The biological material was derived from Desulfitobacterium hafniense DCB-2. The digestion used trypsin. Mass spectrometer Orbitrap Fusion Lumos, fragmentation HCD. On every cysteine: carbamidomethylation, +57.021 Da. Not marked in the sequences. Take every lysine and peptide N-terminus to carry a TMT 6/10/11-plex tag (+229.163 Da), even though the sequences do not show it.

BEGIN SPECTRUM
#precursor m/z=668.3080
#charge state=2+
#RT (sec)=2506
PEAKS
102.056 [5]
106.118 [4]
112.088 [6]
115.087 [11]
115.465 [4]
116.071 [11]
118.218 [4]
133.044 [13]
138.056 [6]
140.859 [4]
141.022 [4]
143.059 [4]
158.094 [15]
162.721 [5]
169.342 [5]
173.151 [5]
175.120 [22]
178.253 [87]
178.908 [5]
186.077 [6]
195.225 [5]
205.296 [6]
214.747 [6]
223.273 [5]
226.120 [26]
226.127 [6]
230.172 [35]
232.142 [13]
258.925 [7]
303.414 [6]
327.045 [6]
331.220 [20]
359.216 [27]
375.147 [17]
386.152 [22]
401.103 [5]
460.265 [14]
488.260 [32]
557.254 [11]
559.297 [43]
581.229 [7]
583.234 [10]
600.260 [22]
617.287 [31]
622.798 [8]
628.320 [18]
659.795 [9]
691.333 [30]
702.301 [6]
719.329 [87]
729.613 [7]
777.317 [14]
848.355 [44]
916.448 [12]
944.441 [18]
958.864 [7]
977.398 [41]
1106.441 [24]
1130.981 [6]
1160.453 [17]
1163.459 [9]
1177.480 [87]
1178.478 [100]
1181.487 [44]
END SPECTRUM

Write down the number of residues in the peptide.
9 residues long.

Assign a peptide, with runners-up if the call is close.
  EEACPQCGR (firm)

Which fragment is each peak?
- 102.056: imm E
- 112.088: imm R-NH3
- 133.044: imm C(cam)
- 158.094: y1-NH3
- 175.120: y1
- 230.172: tag ion
- 232.142: y2
- 331.220: a1
- 359.216: b1
- 375.147: y3-NH3
- 386.152: internal CPQ
- 460.265: a2
- 488.260: b2
- 559.297: b3
- 600.260: y5-NH3
- 617.287: y5
- 659.795: precursor-NH3(2+)
- 691.333: a4
- 719.329: b4
- 777.317: y6
- 848.355: y7
- 916.448: a6
- 944.441: b6
- 977.398: y8